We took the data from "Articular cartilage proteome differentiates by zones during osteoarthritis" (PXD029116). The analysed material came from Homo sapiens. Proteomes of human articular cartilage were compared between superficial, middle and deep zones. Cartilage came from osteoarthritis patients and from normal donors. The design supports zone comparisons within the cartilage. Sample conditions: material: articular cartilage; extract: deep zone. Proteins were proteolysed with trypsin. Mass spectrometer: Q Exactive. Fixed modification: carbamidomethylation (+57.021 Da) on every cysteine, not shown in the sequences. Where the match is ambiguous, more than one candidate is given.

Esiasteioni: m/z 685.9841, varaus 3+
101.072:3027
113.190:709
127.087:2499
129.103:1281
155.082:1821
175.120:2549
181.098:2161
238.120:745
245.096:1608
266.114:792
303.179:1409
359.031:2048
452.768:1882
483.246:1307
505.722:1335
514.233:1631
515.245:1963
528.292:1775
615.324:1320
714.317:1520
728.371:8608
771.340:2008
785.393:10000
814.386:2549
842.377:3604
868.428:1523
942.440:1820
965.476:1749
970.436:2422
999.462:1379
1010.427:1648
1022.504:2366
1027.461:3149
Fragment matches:
175.120  y1 +R
303.179  y3 +GA
528.292  y6 +GPA
615.324  y7 +S
728.371  y8 +P[+15.9949]
785.393  y9 +G
515.245  y11++ +PM[+15.9949]
514.233  b5
714.317  b7 +EA
771.340  b8 +G
842.377  b9 +A
970.436  b10 +Q
1027.461  b11 +G
868.428  y10-CH4SO
483.246  y11-CH4SO++
1022.504  y12-CH4SO
1010.427  b11-NH3
505.722  b11-NH3++
101.072  a1
814.386  a9
942.440  a10
999.462  a11
127.087  int GP-CO
155.082  int GP
245.096  int PM[+15.9949]
Matches:
* QGDRGEAGAQGPM[+15.9949]GP[+15.9949]SGPAGAR 40%
* QGDRGEAGAQGP[+15.9949]MGP[+15.9949]SGPAGAR 35%
The fragments leave the site open.
Observed mass: 2054.930 Da